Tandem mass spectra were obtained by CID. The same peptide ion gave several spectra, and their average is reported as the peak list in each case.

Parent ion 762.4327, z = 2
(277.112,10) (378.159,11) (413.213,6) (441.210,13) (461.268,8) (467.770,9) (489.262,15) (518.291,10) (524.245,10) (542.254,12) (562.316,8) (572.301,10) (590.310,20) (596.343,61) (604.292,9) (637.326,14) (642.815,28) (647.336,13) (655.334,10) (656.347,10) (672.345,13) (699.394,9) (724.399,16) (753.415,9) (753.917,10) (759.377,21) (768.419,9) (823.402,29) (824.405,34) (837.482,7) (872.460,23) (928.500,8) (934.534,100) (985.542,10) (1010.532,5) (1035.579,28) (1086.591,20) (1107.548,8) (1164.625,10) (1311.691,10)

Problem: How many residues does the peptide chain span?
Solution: 13 amino acid residues.

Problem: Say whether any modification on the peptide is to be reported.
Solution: No reportable modification.

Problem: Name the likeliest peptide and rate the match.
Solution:
#1 LVFETPLQPQPVR (prob. 99%)

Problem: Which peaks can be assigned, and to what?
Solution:
mz,ion
277.112,int FE
378.159,int FET
461.268,a4
467.770,y8²⁺
489.262,b4
518.291,y9²⁺
562.316,a5
572.301,b5-H2O
590.310,b5
596.343,y5
647.336,y11-H2O²⁺
656.347,y11²⁺
724.399,y6
753.415,parent-H2O²⁺
753.917,parent-H2O²⁺+i
837.482,y7
928.500,b8
934.534,y8
1035.579,y9
1164.625,y10
1311.691,y11

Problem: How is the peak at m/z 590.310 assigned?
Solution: Ion: b5. m/z: 590.310. Corresponds to the first 5 residues (LVFET), charge 1+.

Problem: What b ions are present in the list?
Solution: b4, b5 and b8.